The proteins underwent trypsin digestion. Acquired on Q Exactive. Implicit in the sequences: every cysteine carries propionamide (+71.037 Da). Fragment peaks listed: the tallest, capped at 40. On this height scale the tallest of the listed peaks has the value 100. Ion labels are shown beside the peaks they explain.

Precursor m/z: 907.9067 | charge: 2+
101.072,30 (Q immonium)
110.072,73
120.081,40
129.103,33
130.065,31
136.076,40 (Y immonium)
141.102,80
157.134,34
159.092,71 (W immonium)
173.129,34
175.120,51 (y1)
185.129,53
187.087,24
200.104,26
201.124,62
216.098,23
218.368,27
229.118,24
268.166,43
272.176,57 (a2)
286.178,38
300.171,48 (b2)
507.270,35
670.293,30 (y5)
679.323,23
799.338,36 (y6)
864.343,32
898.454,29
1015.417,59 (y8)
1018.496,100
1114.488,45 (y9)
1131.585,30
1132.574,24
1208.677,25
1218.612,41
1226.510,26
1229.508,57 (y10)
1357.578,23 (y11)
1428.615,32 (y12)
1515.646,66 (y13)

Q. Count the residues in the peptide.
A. A total of 15 residues.

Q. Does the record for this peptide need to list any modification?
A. No modification to report.

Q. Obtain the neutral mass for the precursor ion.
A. 1813.799 Da, obtained as 2 × (m/z − 1.00728).

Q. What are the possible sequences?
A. LWSAQDVTDESNMYR (high)

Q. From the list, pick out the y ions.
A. y1, y5, y6, y8, y9, y10, y11, y12 and y13.

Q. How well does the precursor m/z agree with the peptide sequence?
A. +2.6 ppm, based on a calculated m/z of 907.9043.